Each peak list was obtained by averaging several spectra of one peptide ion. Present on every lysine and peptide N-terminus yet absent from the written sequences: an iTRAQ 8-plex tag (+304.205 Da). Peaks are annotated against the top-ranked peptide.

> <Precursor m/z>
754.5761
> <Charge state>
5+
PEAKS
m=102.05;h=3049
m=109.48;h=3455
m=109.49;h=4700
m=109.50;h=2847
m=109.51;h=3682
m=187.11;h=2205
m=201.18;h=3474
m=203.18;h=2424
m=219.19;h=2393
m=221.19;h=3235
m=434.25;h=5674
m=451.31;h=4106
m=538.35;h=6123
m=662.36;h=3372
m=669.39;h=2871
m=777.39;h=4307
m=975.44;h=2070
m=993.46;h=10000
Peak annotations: 451.31 is y1 +K; 538.35 is y2 +S; 669.39 is y3 +M; 434.25 is b1 +E; 662.36 is b3 +VE; 777.39 is b4 +D; 993.46 is b6 +SE; 975.44 is b6-H2O; 187.11 is internal-VS; 102.05 is imm E
Assignment: EVEDSELADVAAVSAGNNHEVGSMIAEAMSK
Assignment confidence: 0.60
Not ruled out: other - 0.40

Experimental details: The sample analysed here came from Arabidopsis thaliana. MS2 fragmentation method: HCD.